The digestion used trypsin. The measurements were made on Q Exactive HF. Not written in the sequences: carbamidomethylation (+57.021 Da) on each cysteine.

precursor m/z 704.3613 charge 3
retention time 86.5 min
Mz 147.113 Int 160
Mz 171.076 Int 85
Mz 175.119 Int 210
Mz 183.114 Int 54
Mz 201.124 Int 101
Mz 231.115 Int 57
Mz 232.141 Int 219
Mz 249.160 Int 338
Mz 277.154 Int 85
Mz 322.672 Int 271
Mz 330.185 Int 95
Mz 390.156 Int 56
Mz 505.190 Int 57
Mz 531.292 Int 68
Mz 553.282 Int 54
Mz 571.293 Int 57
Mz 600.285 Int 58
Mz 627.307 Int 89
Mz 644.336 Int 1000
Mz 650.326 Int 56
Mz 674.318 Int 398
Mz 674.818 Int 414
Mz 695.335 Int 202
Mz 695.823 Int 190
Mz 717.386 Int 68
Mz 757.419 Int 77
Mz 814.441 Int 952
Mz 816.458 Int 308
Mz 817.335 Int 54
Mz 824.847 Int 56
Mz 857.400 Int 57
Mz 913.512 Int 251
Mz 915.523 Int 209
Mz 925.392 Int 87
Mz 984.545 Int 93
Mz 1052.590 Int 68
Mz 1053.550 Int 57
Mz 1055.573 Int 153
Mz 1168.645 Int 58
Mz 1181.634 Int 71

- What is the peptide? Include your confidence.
  LYYGMPMSLAAVGLP(ox)GLEGR 90%

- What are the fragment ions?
  * 171.076 = internal P(ox)G
* 175.119 = y1
* 183.114 = internal SL-H2O
* 201.124 = internal SL
* 232.141 = y2
* 249.160 = a2
* 277.154 = b2
* 322.672 = y6++
* 531.292 = y5
* 571.293 = internal PMSLAA
* 627.307 = y6-NH3
* 644.336 = y6
* 757.419 = y7
* 814.441 = y8
* 913.512 = y9
* 925.392 = b8-H2O
* 984.545 = y10
* 1055.573 = y11